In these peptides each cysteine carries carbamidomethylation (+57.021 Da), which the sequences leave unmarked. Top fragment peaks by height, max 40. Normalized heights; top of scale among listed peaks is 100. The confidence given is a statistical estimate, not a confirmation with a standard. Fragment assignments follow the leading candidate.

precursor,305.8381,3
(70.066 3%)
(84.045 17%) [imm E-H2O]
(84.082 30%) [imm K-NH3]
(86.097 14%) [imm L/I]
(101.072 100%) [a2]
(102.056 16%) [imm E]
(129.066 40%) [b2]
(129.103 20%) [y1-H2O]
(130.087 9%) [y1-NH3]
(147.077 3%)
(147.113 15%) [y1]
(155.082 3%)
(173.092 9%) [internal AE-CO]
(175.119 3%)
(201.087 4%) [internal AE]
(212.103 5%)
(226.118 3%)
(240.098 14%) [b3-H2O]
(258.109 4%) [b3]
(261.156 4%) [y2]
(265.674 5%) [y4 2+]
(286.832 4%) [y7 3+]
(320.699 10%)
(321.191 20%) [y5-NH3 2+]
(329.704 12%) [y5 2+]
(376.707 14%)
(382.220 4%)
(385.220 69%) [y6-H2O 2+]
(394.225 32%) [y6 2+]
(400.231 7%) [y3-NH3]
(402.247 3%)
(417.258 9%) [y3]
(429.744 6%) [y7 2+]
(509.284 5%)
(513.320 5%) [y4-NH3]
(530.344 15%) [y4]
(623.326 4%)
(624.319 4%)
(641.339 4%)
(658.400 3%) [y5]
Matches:
#1 GAEQLRNK	secure, 99%
Modifications: none
Mass error: -1.0 ppm
Share of listed intensity explained: 87%
Backbone bonds with an ion: 7 of 7
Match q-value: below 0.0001
Order not shown by the fragments: none

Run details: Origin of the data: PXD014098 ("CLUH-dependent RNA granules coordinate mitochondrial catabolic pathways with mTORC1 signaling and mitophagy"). The specimen is from Mus musculus. The digestion used trypsin. Note that the data were acquired on Q Exactive with HCD fragmentation.